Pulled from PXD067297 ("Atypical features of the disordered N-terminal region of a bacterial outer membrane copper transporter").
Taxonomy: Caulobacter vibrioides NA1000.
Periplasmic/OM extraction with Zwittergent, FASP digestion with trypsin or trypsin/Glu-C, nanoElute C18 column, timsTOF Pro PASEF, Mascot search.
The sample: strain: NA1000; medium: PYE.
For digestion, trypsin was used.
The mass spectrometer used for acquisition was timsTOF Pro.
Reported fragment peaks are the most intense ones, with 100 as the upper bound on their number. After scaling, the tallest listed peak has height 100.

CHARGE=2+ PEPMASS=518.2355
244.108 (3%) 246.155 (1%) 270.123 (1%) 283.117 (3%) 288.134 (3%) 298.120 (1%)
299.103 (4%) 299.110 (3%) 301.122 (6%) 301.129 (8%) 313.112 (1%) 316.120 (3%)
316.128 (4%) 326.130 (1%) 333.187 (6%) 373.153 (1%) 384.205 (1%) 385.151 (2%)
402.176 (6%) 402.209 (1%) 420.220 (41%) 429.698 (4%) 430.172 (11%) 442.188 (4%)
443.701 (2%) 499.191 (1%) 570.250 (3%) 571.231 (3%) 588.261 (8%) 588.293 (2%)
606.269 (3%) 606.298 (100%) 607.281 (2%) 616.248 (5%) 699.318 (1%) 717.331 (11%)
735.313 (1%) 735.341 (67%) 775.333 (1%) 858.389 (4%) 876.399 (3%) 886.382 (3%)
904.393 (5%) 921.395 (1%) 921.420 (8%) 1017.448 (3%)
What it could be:
- GGWEWSSAR (99%)
Theoretical neutral mass: 1034.4570 Da; Share of listed intensity explained: 81%; Cleavages seen: 6 of 8; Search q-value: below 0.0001; Protein: Beta/gamma crystallin family protein (CCNA_01076, A0A0H3C6F3); Protein positions: 66-74; Observed mass: 1034.456 Da; Order not shown by the fragments: A8-R9
Peaks accounted for: GW internal = 244.108 | y2 = 246.155 | b3-H2O = 283.117 | WE-CO internal = 288.134 | WE-H2O internal = 298.120 | b3 = 301.129 | WE internal = 316.128 | y3 = 333.187 | GWE internal = 373.153 | a4 = 402.176 | y4-H2O = 402.209 | y4 = 420.220 | b4 = 430.172 | y5-H2O = 588.293 | y5 = 606.298 | b5 = 616.248 | y6-H2O = 717.331 | y6 = 735.341 | y7-NH3 = 904.393 | y7 = 921.420